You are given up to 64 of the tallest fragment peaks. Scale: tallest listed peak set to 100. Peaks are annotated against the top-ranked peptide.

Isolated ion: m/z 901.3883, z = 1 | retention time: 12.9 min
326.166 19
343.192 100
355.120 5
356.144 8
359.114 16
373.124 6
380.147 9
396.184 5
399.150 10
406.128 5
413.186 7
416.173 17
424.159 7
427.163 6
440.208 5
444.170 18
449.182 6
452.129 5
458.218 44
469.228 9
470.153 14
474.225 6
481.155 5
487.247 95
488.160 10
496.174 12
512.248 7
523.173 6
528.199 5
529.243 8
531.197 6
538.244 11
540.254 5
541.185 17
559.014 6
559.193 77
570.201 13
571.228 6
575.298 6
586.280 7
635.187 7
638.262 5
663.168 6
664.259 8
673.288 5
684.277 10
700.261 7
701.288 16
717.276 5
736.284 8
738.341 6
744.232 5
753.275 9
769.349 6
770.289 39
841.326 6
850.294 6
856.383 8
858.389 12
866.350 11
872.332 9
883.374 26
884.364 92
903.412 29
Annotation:
- y3, 343.192
- b4-H2O, 355.120
- DGAD internal, 359.114
- b4, 373.124
- a5, 416.173
- y4-H2O, 440.208
- b5, 444.170
- y4, 458.218
- y5-NH3, 512.248
- y5, 529.243
- a6, 531.197
- b6-H2O, 541.185
- b6, 559.193
- y6, 586.280
- b7-H2O, 638.262
- y7-NH3, 684.277
- y7, 701.288
- b8-NH3, 753.275
- b8, 770.289
- parent-H2O, 883.374
- parent-NH3, 884.364
Sequence: AEDGADPNL
Estimated confidence: almost certain, 99%
Other possibilities: nothing close
Matched intensity: 55%
Cleavages seen: 6 of 8
Source protein: G2/mitotic-specific cyclin-B1 (CCNB1, P14635)
Location: 158-166
Protein's organism: Homo sapiens

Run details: In terms of species, the sample is from Homo sapiens. The study maps the HLA class I immunopeptidome of mesothelioma to find candidate vaccine antigens such as cancer-testis antigens, endogenous retrovirus peptides and modified peptides. This deposit holds four pleural effusion cell samples, one per patient with epithelioid mesothelioma, each analysed once; there is no control group. The peptides went into the measurement without being digested by a protease. What were the spectra measured on? Bruker Daltonics timsTOF series.